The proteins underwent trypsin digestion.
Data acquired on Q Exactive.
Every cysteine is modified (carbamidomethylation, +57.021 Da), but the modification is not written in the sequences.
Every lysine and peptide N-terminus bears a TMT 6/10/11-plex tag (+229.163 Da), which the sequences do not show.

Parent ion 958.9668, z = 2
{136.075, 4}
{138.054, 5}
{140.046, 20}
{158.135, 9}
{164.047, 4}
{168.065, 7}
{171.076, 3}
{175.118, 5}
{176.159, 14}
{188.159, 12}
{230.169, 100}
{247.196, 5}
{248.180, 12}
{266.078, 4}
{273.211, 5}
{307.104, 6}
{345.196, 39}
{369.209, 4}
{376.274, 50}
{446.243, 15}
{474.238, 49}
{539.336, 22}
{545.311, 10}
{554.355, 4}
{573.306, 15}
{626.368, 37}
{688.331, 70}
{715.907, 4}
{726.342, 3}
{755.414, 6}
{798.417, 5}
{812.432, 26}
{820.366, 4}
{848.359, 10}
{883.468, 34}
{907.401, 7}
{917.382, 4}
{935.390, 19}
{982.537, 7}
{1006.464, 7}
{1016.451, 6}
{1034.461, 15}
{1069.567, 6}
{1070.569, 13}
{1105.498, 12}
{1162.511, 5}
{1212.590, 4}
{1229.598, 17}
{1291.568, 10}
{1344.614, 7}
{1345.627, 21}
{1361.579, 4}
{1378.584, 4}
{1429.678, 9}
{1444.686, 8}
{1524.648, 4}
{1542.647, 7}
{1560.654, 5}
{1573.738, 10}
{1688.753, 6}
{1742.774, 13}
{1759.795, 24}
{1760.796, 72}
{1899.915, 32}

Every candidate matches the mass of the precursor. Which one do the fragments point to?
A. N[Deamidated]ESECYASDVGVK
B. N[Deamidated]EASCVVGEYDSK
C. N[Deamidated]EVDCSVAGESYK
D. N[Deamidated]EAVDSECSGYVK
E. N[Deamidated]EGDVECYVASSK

The answer is N[Deamidated]EVDCSVAGESYK, option C.

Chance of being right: 0.99
Peaks accounted for: 136.075 (imm(Y)), 230.169 (intact tag), 345.196 (b1), 376.274 (y1), 446.243 (a2), 474.238 (b2), 539.336 (y2), 545.311 (a3), 573.306 (b3), 626.368 (y3), 688.331 (b4), 755.414 (y4), 812.432 (y5), 820.366 (a5), 848.359 (b5), 883.468 (y6), 907.401 (a6), 917.382 (b6-H2O), 935.390 (b6), 982.537 (y7), 1006.464 (a7), 1016.451 (b7-H2O), 1034.461 (b7), 1069.567 (y8), 1105.498 (b8), 1162.511 (b9), 1229.598 (y9), 1291.568 (b10), 1344.614 (y10), 1378.584 (b11)